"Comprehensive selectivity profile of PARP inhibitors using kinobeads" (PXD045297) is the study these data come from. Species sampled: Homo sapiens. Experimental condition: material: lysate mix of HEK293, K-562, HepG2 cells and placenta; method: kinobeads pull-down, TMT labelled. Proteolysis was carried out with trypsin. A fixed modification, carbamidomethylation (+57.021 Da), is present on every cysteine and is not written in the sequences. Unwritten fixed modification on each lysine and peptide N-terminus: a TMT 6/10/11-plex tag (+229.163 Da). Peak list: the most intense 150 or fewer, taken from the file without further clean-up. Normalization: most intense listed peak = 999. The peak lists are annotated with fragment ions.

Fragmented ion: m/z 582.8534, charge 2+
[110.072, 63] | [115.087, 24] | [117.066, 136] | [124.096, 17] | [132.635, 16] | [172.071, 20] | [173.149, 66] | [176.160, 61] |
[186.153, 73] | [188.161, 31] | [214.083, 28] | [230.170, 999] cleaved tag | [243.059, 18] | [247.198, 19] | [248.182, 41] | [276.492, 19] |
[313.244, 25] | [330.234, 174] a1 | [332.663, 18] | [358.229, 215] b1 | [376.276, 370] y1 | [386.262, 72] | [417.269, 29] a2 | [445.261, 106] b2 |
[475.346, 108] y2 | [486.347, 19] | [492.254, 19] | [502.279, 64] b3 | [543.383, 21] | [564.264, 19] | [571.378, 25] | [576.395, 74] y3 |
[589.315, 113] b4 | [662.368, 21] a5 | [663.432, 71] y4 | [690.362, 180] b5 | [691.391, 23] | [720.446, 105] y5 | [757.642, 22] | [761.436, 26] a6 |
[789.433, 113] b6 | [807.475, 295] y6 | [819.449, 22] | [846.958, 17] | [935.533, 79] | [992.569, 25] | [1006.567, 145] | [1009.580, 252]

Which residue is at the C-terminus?
The residue is lysine (K).

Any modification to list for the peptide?
None.

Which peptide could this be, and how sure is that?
{"QSGSTVK": "very strong, 99%"}

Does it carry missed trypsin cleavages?
Missed cleavages: none.